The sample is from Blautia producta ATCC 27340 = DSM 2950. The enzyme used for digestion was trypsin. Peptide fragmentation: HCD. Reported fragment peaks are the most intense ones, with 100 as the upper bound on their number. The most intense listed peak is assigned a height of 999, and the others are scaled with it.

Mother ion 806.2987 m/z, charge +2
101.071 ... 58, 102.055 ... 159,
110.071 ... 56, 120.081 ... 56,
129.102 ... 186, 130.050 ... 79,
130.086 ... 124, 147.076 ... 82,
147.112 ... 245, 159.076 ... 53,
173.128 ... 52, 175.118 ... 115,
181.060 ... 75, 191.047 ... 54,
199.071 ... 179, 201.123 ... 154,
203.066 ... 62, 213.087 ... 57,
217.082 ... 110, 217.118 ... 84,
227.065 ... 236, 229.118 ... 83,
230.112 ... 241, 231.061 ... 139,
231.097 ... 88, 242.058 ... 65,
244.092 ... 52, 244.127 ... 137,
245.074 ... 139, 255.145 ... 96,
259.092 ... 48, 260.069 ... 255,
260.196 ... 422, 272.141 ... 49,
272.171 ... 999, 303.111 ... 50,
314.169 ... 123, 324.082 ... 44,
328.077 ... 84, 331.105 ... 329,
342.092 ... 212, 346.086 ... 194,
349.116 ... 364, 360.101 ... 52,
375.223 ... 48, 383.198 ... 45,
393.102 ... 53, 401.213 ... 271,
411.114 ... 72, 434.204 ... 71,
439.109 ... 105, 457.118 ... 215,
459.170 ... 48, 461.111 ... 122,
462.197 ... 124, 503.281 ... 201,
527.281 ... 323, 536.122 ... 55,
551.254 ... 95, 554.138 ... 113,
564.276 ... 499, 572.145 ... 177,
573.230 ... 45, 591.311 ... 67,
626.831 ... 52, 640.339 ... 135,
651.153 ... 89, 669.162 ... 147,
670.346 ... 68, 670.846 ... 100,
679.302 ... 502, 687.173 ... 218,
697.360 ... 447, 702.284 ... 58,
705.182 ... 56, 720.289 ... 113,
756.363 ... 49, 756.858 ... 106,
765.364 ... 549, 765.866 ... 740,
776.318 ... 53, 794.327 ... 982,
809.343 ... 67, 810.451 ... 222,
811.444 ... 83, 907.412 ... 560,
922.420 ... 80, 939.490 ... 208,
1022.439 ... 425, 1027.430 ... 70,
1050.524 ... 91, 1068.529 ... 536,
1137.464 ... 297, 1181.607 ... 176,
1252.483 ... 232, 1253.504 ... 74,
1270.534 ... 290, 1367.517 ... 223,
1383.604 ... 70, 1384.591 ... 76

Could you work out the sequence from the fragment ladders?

The neutral mass calculated from the precursor m/z 806.2987 and charge 2+ is 1610.583 Da.

Take water plus a proton (19.018) as the start and read the y series from the C-terminus:
y1 175.118: +156.100 = R
y2 272.171: +97.053 = P
y3 401.213: +129.042 = E
y4 564.276: +163.063 = Y
y5 679.302: +115.026 = D
y6 794.327: +115.025 = D
y7 907.412: +113.085 = L/I
y8 1022.439: +115.027 = D
y9 1137.464: +115.025 = D
y10 1252.483: +115.019 = D
y11 1367.517: +115.034 = D
The last y ion falls 244.07 short of MH+, which corresponds to possibly D + E, or M(+15.99) + P (order not shown)

b series read N-terminus first; origin at a proton (1.007):
b2 245.074: +244.067 = possibly D + E (order not shown)
b3 360.101: +115.027 = D
b ion 705.182: +345.081 = an unread stretch

Together the steps give [gap 244.067]DDDDLDDYEPR, with each open stretch written as its mass. Each L may be isoleucine.

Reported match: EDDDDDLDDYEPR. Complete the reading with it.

Gap 244.067 -> ED (244.070)
Calculated mass 1610.586 Da; observed 1610.583 Da.

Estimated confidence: 99%
Fragment ions: 175.118 = y1; 272.171 = y2; 401.213 = y3; 564.276 = y4; 679.302 = y5; 794.327 = y6; 907.412 = y7; 1022.439 = y8; 1137.464 = y9; 1252.483 = y10; 1367.517 = y11; 245.074 = b2; 360.101 = b3; 705.182 = b6; 255.145 = y2-17; 383.198 = y3-18; 776.318 = y6-18; 227.065 = b2-18; 342.092 = b3-18; 457.118 = b4-18; 572.145 = b5-18; 687.173 = b6-18; 102.055 = a1; 217.082 = a2; 346.086 = internal DDD; 459.170 = internal DDDL; 461.111 = internal DDDD